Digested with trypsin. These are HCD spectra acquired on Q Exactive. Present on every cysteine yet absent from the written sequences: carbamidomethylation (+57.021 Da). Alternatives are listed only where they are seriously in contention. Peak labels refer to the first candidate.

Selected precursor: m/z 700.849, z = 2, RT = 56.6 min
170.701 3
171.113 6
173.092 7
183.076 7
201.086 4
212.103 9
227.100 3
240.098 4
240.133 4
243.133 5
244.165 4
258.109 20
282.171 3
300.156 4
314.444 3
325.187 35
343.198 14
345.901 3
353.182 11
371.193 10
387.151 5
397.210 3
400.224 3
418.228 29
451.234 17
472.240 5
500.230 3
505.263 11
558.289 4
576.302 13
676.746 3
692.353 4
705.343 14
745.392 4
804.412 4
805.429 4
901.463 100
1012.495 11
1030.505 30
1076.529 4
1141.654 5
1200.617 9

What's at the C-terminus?
Lysine (K).

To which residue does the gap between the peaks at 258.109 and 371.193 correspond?
The residue matching the gap of 113.084 is leucine or isoleucine (L/I), residue mass 113.084.

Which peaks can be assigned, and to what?
y4 (418.228), y5 (505.263), y6 (576.302), y7 (705.343), y8 (804.412), y9 (901.463), y9++ (451.234), y10 (1030.505), y12 (1200.617), b2 (201.086), b3 (258.109), b4 (371.193), b5 (500.230), y4-H2O (400.224), y6-H2O (558.289), y10-H2O (1012.495), b2-H2O (183.076), b3-H2O (240.098), b4-H2O (353.182), a2 (173.092), a4 (343.198), a5 (472.240), internal-GI (171.113), internal-IE (243.133), internal-GIE (300.156), internal-GIEP (397.210)

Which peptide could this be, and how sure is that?
EAGIEPVEASPSSK
Confidence: 99%
Next best: none